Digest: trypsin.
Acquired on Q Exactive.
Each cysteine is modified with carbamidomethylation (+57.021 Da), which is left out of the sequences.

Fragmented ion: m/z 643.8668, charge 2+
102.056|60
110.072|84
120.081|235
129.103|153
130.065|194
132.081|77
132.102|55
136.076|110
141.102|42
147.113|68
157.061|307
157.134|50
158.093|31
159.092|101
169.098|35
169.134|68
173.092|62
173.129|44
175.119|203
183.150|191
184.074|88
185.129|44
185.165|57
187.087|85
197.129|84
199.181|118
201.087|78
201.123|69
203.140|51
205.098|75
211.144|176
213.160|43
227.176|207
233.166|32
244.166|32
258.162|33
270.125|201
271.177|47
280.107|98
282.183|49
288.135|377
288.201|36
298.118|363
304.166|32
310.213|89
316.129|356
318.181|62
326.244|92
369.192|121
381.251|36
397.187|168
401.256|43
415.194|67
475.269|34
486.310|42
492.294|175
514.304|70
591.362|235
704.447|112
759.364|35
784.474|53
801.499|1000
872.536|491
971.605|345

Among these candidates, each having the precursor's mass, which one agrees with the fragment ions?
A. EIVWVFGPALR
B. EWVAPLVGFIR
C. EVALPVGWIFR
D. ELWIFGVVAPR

Option B. Tally of matched b and y ions: 2 for A, 12 for B, 1 for C and 2 for D.

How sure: very high
What each peak is: 175.119 = y1, 288.201 = y2, 492.294 = y4, 591.362 = y5, 704.447 = y6, 801.499 = y7, 401.256 = y7^2+, 872.536 = y8, 971.605 = y9, 486.310 = y9^2+, 316.129 = b2, 415.194 = b3, 158.093 = y1-NH3, 271.177 = y2-NH3, 475.269 = y4-NH3, 784.474 = y7-NH3, 298.118 = b2-H2O, 397.187 = b3-H2O, 102.056 = a1, 288.135 = a2, 141.102 = int(AP-CO), 169.098 = int(AP), 183.150 = int(PL-CO), 185.165 = int(LV-CO), 205.098 = int(GF), 211.144 = int(PL), 213.160 = int(LV), 282.183 = int(APL), 304.166 = int(VGF), 310.213 = int(PLV), 318.181 = int(GFI), 381.251 = int(VAPL), 514.304 = int(PLVGF), 120.081 = F immonium, 159.092 = W immonium